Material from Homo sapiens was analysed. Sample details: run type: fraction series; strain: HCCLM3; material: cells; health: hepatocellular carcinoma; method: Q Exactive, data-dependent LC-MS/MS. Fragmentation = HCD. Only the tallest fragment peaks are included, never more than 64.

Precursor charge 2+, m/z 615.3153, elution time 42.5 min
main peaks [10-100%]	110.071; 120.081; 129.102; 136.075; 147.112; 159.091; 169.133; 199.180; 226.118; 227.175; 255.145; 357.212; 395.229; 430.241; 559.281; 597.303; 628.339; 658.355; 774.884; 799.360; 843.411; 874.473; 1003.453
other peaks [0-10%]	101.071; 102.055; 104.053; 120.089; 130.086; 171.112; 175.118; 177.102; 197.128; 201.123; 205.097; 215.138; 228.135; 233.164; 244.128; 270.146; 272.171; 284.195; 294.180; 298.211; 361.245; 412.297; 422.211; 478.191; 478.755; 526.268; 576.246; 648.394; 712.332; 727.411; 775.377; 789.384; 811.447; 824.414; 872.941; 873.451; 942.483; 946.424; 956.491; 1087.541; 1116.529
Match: LLGFSDAMTFK
Confidence in the match: 0.99
Mods: none; Chemical formula: C57H88N12O16S; Error: -0.1 ppm; Matched intensity: 52%; Bond coverage: 10 of 10
Assignments:
104.053,Imm-M
120.081,Imm-F
129.102,y1-H2O
130.086,y1-NH3
147.112,y1
171.112,LG internal
177.102,GF-CO internal
199.180,a2
205.097,GF internal
227.175,b2
284.195,b3
294.180,y2
395.229,y3
526.268,y4
597.303,y5
712.332,y6
799.360,y7
946.424,y8
1003.453,y9
1116.529,y10